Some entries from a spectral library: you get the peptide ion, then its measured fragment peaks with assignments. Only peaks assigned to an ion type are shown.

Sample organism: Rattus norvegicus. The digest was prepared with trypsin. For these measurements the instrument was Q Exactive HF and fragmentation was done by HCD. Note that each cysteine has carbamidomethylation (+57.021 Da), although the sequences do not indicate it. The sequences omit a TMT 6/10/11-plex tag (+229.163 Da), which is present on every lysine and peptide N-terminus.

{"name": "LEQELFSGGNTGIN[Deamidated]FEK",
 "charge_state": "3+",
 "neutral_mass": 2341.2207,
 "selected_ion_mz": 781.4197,
 "peaks": {"102.06": [6, "Imm-E"],"120.08": [43, "Imm-F"],"230.17": [52, "tag ion"],"343.25": [13, "b(1)+"],"371.20": [9, "internal-QEL"],"376.28": [100, "y(1)+"],"472.30": [5, "b(2)+"],"505.32": [31, "y(2)+"],"652.39": [37, "y(3)+"],"729.40": [27, "b(4)+"],"767.42": [86, "y(4)+"],"842.48": [43, "b(5)+"],"880.50": [7, "y(5)+"],"937.52": [15, "y(6)+"],"989.55": [26, "b(6)+"],"1058.57": [5, "b(7)-H2O+"],"1076.59": [10, "b(7)+"],"1133.60": [6, "b(8)+"],"1190.63": [6, "b(9)+"]}}
Confidence: 0.99

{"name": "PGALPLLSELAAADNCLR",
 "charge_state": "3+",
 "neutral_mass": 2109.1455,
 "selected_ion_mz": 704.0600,
 "peaks": {"102.06": [21, "Imm-E"],"175.12": [23, "y(1)+"],"230.17": [25, "tag ion"],"330.17": [10, "internal-LSE"],"562.28": [40, "y(4)+"],"568.37": [100, "b(4)+"],"677.30": [25, "y(5)+"],"748.34": [51, "y(6)+"],"778.50": [85, "b(6)+"],"819.38": [74, "y(7)+"],"890.42": [68, "y(8)+"],"891.59": [25, "b(7)+"],"960.62": [13, "b(8)-H2O+"],"1003.50": [21, "y(9)+"],"1107.66": [28, "b(9)+"],"1132.54": [8, "y(10)+"]}}
Confidence: 0.99